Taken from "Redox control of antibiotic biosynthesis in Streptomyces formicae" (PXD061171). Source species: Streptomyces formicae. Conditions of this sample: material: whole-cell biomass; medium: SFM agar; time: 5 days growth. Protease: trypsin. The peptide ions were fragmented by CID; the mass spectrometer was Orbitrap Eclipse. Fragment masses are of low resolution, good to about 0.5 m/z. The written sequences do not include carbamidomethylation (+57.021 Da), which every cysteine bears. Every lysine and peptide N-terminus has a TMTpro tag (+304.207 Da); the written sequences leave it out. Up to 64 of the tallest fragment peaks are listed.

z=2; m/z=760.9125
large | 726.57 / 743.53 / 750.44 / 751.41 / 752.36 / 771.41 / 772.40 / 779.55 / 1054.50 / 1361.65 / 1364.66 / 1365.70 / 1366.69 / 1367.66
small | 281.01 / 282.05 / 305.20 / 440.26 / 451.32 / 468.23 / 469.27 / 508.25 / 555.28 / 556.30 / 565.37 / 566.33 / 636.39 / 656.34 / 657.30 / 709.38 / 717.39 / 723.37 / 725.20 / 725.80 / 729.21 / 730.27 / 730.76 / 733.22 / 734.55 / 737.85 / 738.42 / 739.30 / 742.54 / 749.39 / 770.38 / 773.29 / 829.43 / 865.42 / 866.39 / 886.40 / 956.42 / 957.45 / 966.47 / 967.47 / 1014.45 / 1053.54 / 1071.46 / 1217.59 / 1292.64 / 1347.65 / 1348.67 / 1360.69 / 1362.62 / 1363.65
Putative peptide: YSTDGGAGGK (99%)
Mods: only the fixed ones
Molecular formula: C53[13C]14H107N13[15N]4O22
Bonds covered: 8 of 9
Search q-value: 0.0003
Source protein: Putative secreted protease (KY5_3060c, A0A291Q939)
Position in protein: 580-589
Precursor neutral mass: 1519.810 Da
Peak identities:
- a1, 440.26
- y1, 451.32
- b1, 468.23
- y2, 508.25
- b2, 555.28
- y3, 565.37
- y4, 636.39
- b3, 656.34
- y6, 750.44
- b4, 771.41
- y7, 865.42
- b7, 956.42
- y8, 966.47
- y9, 1053.54